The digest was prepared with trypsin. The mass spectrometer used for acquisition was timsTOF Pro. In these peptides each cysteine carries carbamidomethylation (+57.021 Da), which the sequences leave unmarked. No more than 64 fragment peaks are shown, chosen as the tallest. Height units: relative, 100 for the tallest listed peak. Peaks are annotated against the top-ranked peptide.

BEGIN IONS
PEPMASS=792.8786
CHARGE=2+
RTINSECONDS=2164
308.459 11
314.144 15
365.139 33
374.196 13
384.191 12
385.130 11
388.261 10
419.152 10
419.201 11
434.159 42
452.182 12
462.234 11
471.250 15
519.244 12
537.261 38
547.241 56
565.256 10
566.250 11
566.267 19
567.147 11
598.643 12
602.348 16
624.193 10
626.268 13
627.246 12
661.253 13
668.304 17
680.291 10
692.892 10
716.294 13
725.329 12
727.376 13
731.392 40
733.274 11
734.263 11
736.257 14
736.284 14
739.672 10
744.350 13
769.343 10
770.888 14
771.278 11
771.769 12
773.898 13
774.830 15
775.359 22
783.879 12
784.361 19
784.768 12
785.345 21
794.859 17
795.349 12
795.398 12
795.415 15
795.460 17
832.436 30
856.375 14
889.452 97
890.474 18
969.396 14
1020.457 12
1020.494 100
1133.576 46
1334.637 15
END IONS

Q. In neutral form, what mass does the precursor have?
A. 1583.743 Da, calculated as (m/z − 1.00728) × 2.

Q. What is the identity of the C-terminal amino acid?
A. Lysine, symbol K.

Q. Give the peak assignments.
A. y5 = 602.348, y6 +E = 731.392, y7 +T = 832.436, y8 +G = 889.452, y9 +M = 1020.494, y10 +I = 1133.576, y12 +NS = 1334.637, b3 +YSN = 365.139, b4 +S = 452.182, b5 +I = 565.256, y4-H2O = 471.250, b4-H2O = 434.159, b5-H2O = 547.241, b7-NH3 = 736.284, a5 = 537.261, precursor-H2O 2+ = 783.879, precursor-NH3 2+ = 784.361, int. MGTE = 419.152

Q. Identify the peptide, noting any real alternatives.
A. {"YSNSIMGTELQDVK": "99%"}

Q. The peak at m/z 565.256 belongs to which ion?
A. The signal at m/z 565.256 corresponds to b5, namely the first 5 residues (YSNSI), charge 1+.

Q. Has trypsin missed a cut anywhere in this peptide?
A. There are none.

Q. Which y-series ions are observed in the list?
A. y5, y6, y7, y8, y9, y10 and y12.